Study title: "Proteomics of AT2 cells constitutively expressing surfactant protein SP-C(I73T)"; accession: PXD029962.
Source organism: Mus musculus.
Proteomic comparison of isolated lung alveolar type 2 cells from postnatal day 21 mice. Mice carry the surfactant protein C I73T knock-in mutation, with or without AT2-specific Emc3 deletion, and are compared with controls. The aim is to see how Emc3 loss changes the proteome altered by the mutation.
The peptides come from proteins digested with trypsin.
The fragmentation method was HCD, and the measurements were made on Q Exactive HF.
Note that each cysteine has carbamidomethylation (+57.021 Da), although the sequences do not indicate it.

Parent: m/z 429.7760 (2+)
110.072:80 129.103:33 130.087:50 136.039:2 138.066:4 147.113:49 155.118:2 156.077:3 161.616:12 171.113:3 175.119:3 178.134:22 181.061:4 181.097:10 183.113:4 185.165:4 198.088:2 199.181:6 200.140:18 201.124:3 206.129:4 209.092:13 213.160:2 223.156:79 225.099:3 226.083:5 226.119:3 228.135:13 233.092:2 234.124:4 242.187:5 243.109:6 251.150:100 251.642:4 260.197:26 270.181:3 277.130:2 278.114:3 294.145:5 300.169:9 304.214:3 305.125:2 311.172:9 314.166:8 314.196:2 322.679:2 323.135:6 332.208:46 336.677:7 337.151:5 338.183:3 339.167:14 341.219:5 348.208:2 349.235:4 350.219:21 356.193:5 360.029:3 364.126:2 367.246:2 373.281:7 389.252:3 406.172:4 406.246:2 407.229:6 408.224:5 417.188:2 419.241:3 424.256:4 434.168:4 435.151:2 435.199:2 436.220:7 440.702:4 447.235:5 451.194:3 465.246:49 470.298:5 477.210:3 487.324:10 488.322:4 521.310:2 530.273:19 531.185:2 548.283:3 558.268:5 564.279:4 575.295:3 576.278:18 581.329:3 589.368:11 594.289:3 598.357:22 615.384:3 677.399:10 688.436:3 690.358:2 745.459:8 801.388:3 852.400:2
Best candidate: LGVTVLTR
Confidence: 0.90
Modifications: none
Formula: C38H71N11O11
Theoretical neutral mass: 857.5335 Da
Precursor mass error: +4.6 ppm
Source protein: Carbonyl reductase [NADPH] 3 (Cbr3, Q8K354)
Residues: 199-206
Observed mass: 857.537 Da
Marked peaks: 171.113 b2 | 175.119 y1 | 242.187 a3 | 270.181 b3 | 389.252 y3 | 470.298 b5 | 488.322 y4 | 589.368 y5 | 688.436 y6 | 745.459 y7